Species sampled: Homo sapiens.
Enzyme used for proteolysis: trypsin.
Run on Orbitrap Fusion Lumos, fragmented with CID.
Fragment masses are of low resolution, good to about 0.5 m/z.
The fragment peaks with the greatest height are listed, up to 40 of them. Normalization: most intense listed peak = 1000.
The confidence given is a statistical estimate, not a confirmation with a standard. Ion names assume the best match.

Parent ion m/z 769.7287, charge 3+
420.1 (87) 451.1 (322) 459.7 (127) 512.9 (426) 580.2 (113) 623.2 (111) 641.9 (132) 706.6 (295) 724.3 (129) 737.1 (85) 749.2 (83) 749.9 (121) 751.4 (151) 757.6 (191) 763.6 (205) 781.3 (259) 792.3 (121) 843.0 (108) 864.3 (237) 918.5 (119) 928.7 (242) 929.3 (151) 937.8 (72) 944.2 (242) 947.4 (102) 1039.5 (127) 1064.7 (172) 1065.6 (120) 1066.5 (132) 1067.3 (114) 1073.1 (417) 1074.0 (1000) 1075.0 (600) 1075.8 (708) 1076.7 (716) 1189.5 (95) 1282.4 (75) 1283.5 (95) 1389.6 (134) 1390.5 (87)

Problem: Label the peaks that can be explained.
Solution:
- 451.1: y1+
- 459.7: y6++
- 623.2: y3+
- 724.3: y4+
- 781.3: y5+
- 792.3: b11++
- 843.0: b12++
- 918.5: y6+
- 928.7: b14++ or y14-H2O++
- 937.8: y14++
- 947.4: b5+
- 1189.5: b7+
- 1389.6: b9+
- 1390.5: b9+ 13C

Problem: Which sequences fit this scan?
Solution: [+304.2071]-QQQEELEAEHGTGDK[+304.2071]
Estimated probability: 99%

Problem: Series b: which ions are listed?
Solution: b5, b7, b9, b11 and b12.